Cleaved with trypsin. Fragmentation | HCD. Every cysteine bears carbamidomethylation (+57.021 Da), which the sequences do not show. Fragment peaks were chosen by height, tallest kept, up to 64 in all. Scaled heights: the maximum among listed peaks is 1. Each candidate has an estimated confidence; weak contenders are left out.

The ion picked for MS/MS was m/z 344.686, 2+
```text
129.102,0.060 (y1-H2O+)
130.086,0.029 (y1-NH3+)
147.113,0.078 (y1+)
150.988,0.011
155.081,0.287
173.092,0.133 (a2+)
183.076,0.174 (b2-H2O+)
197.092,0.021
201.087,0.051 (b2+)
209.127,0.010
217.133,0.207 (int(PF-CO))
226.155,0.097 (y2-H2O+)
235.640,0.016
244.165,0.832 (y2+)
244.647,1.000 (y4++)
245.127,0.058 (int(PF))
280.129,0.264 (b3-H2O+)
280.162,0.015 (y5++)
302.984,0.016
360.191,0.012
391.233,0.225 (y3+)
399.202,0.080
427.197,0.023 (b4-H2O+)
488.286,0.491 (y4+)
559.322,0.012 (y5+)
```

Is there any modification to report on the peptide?
The answer is no.

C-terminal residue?
K (lysine).

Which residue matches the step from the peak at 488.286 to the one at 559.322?
Observed difference: 71.036. Matching residue: alanine (A). Residue mass: 71.037.

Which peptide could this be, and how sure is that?
1) EAPFPK, probability 0.99

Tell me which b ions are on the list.
b2.

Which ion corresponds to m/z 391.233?
The ion observed at m/z 391.233 is y3+. It represents the last 3 residues (FPK), charge 1+.